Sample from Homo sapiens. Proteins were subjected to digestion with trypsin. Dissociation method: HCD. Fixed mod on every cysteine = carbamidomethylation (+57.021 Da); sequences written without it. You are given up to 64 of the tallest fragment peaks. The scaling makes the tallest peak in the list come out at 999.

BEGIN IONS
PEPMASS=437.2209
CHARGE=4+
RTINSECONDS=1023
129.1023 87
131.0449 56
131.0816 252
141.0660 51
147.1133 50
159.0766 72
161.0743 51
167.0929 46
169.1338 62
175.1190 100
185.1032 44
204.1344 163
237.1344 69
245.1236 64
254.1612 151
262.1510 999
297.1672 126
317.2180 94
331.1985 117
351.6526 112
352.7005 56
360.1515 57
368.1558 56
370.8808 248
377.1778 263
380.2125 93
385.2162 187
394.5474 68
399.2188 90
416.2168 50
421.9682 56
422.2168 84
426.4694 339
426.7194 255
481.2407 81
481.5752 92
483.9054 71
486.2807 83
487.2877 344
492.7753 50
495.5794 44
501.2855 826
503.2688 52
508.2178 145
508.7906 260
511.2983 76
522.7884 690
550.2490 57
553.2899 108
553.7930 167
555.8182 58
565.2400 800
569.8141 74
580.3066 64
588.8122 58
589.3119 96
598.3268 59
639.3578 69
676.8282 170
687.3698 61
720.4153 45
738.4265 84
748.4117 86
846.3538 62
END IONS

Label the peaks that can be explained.
- 141.0660: b1
- 175.1190: y1
- 237.1344: b4-18^2
- 245.1236: y2-17
- 254.1612: int(RP)
- 262.1510: y2
- 297.1672: b2
- 351.6526: y6^2
- 352.7005: b6^2
- 360.1515: y3-17
- 377.1778: y3
- 394.5474: b11^3
- 483.9054: y14^3
- 495.5794: b14^3
- 508.2178: y4
- 522.7884: b10^2
- 565.2400: y5
- 676.8282: y13^2
- 687.3698: b6-17
- 846.3538: y8

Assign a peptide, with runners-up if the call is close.
1) [Carbamyl]-PRPPGRPVSGHGMDSR - 99%

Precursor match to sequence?
Compared with the calculated m/z (437.2208), the error amounts to +0.3 ppm.

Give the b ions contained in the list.
b1, b2, b6, b10, b11 and b14.

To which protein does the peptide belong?
Dual specificity mitogen-activated protein kinase kinase 2 (MAP2K2, P36507), residues 298 to 313.